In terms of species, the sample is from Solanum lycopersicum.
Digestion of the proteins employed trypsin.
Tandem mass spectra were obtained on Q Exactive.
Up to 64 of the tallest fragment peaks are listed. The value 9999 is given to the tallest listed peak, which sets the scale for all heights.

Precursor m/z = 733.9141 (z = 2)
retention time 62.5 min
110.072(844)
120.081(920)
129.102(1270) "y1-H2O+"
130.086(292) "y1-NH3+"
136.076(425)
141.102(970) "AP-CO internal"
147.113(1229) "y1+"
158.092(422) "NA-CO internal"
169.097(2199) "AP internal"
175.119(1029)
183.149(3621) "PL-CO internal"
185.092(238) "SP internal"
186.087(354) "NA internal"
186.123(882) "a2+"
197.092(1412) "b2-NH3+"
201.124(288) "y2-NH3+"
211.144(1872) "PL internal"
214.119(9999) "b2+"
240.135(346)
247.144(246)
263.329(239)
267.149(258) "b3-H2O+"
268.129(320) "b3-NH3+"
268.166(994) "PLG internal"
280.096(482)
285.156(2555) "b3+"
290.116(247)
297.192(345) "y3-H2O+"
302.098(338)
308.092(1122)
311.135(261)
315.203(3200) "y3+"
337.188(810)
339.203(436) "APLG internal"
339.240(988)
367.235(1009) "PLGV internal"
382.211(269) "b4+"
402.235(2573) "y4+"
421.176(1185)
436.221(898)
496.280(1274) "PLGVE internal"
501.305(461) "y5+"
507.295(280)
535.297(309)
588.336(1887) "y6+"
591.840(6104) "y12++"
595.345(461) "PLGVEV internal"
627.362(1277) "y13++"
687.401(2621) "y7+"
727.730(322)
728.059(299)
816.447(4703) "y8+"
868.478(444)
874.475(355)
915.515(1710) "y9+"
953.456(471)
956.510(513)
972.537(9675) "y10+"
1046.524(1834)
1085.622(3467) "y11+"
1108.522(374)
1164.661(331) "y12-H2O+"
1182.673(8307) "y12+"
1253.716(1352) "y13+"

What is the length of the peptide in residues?
15 residues in total.

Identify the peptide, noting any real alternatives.
VNAPLGVEVSVSPAK [almost certain]

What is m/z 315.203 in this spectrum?
The signal at m/z 315.203 corresponds to y3+, namely the last 3 residues (PAK), charge 1+.

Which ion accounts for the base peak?
Peak m/z 214.119 -> b2+: the first 2 residues (VN), charge 1+.

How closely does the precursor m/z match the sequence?
Since the calculated m/z is 733.9143, the error works out to -0.3 ppm.